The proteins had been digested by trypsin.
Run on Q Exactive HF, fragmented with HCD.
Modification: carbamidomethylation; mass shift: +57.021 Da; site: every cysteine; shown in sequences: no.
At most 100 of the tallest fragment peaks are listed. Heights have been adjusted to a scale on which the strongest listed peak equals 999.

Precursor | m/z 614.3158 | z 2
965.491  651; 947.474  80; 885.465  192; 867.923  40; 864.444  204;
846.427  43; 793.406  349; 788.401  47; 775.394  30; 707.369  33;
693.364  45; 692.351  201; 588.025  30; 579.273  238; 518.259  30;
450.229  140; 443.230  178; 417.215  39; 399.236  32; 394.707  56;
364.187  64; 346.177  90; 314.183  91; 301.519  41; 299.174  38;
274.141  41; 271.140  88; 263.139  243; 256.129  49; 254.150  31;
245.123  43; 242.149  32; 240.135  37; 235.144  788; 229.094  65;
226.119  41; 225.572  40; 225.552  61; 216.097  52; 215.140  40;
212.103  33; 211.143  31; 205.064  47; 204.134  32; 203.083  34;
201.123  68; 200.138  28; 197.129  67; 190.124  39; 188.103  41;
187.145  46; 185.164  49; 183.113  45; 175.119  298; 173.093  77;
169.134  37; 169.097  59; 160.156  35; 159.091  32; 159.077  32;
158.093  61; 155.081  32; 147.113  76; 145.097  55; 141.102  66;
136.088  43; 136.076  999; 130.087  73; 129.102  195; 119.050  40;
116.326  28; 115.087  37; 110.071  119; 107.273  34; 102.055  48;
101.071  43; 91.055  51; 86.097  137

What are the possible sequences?
YVTATIESTSR
Estimated confidence: 99%

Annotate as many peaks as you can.
| m/z | ion |
|---|---|
| 86.097 | imm(L/I) |
| 102.055 | imm(E) |
| 136.076 | imm(Y) |
| 145.097 | internal-TA-CO |
| 155.081 | internal-TA-H2O |
| 158.093 | y1-NH3 |
| 173.093 | internal-TA |
| 175.119 | y1 |
| 183.113 | internal-VT-H2O |
| 187.145 | internal-TI-CO |
| 197.129 | internal-TI-H2O |
| 201.123 | internal-VT |
| 215.140 | internal-TI |
| 235.144 | a2 |
| 245.123 | y2-NH3 |
| 256.129 | internal-TAT-H2O |
| 263.139 | b2 |
| 274.141 | internal-TAT |
| 346.177 | b3-H2O |
| 364.187 | b3 |
| 417.215 | b4-H2O |
| 450.229 | y4 |
| 518.259 | b5-H2O |
| 579.273 | y5 |
| 775.394 | y7-H2O |
| 793.406 | y7 |
| 846.427 | y8-H2O |
| 864.444 | y8 |
| 947.474 | y9-H2O |
| 965.491 | y9 |

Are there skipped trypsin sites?
No missed cleavages.